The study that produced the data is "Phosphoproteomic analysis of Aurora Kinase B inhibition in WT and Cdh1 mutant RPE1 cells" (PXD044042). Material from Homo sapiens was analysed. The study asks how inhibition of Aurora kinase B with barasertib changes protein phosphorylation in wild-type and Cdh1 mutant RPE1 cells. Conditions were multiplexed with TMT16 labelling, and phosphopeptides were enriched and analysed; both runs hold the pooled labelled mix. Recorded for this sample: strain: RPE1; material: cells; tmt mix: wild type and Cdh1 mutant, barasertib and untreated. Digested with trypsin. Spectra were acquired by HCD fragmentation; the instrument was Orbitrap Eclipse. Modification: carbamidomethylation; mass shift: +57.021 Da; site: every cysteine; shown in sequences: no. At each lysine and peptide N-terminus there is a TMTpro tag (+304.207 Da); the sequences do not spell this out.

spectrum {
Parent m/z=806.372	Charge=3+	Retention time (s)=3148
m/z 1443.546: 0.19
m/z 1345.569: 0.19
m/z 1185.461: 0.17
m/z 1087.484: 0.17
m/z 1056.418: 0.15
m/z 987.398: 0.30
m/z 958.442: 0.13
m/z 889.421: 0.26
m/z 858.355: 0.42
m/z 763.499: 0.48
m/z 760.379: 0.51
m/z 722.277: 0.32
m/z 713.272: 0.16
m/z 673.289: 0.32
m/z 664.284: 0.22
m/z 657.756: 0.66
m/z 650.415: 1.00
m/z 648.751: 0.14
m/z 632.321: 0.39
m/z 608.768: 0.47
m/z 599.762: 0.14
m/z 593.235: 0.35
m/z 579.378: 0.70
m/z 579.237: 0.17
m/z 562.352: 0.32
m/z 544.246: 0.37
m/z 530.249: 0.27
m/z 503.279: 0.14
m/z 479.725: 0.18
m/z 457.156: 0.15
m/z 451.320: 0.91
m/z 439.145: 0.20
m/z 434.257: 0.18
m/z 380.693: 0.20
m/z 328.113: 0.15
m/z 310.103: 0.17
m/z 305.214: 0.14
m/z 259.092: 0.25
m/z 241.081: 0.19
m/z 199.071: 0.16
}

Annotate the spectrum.
241.081 internal EE-H2O | 259.092 internal EE | 305.214 whole tag | 434.257 b1 | 451.320 y1 | 503.279 b2-H3PO4 | 562.352 y2-NH3 | 579.378 y2 | 632.321 b3-H3PO4 | 650.415 y3 | 760.379 b4-H3PO4 | 763.499 y4 | 858.355 b4 | 889.421 b5-H3PO4 | 987.398 b5 | 1056.418 b6-H3PO4 | 1185.461 b7-H3PO4 | 1443.546 b9-H3PO4

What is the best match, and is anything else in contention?
ES(+79.97)EQES(+79.97)EEEILAQK (0.99)

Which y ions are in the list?
y1, y2, y3 and y4.

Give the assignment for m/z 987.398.
At m/z 987.398 the ion is b5, which denotes the first 5 residues (ESEQE), charge 1+.